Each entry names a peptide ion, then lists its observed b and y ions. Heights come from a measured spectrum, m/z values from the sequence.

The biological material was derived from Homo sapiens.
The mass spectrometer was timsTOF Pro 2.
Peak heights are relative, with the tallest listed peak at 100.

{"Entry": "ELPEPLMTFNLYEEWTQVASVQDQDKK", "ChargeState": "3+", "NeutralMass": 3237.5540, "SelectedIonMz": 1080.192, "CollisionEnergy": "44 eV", "peak_list": {"390.235": [100, "y3"], "469.229": [44, "b4"], "509.762": [10, "y9^2+"], "633.320": [38, "y5"], "810.407": [17, "b7"], "895.931": [45, "y15^2+"], "1018.516": [43, "y9"], "1034.005": [41, "y17^2+"], "1091.027": [16, "y18^2+"], "1117.585": [15, "y10"], "1164.561": [20, "y19^2+"], "1215.085": [41, "y20^2+"], "1245.643": [20, "y11"], "1280.605": [7, "y21^2+"], "1346.691": [17, "y12"], "1385.673": [20, "y23^2+"], "1498.721": [28, "y25^2+"]}}

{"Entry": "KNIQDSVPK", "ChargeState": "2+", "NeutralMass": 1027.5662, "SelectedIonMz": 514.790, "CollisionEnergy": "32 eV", "peak_list": {"244.166": [30, "y2"], "343.234": [87, "y3"], "430.266": [52, "y4"], "545.293": [24, "y5"], "673.352": [78, "y6"], "686.347": [65, "b6"], "785.415": [100, "b7"], "786.436": [48, "y7"]}}

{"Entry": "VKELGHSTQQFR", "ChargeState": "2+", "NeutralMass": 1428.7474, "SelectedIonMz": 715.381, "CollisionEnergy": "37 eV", "peak_list": {"679.352": [52, "y5"], "766.384": [100, "y6"], "903.443": [44, "y7"], "960.465": [48, "y8"], "1073.549": [21, "y9"], "1202.591": [85, "y10"], "1255.643": [44, "b11"]}}

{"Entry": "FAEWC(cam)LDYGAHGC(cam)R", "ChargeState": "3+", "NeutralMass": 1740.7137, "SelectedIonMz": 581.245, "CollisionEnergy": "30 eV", "peak_list": {"348.155": [28, "b3"], "392.171": [23, "y3"], "410.680": [39, "y7^2+"], "468.193": [55, "y8^2+"], "524.735": [73, "y9^2+"], "529.230": [27, "y4"], "600.267": [44, "y5"], "604.750": [68, "y10^2+"], "657.289": [100, "y6"], "697.790": [31, "y11^2+"], "704.293": [26, "b12^2+"], "762.311": [19, "y12^2+"], "820.352": [50, "y7"], "935.379": [50, "y8"], "1048.463": [77, "y9"], "1208.494": [13, "y10"]}}

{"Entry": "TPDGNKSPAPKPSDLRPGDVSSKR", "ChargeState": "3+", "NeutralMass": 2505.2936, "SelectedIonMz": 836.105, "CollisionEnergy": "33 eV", "peak_list": {"303.214": [28, "y2"], "485.199": [21, "b5"], "557.820": [100, "y10^2+"], "576.346": [17, "y5"], "613.294": [98, "b6"], "615.333": [44, "y11^2+"], "691.373": [8, "y6"], "700.326": [28, "b7"], "707.376": [56, "y13^2+"], "819.950": [24, "y15^2+"], "831.434": [50, "b16^2+"], "845.448": [41, "y8"], "868.416": [37, "b9"], "903.995": [46, "y17^2+"], "947.511": [39, "y18^2+"], "965.984": [44, "b19^2+"], "1011.558": [74, "y19^2+"], "1093.564": [27, "b11"], "1097.090": [8, "y21^2+"], "1114.633": [53, "y10"], "1166.598": [48, "b23^2+"], "1392.675": [8, "b14"]}}

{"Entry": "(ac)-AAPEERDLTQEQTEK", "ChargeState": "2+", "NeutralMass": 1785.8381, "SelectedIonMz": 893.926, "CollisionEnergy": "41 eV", "peak_list": {"276.155": [72, "y2"], "505.262": [17, "y4"], "634.304": [58, "y5"], "811.358": [36, "b7"], "863.411": [16, "y7"], "924.442": [42, "b8"], "976.495": [17, "y8"], "1025.490": [91, "b9"], "1091.521": [38, "y9"], "1153.548": [16, "b10"], "1282.591": [16, "b11"], "1410.650": [36, "b12"], "1505.708": [55, "y12"], "1511.697": [80, "b13"], "1602.761": [69, "y13"], "1640.740": [100, "b14"]}}

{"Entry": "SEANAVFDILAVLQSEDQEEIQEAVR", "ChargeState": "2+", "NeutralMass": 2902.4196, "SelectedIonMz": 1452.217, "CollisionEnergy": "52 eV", "peak_list": {"474.267": [38, "y4"], "715.410": [100, "y6"], "834.363": [21, "b8"], "1060.531": [44, "b10"], "1230.636": [44, "b12"], "1343.721": [38, "b13"], "1558.811": [94, "b15"]}}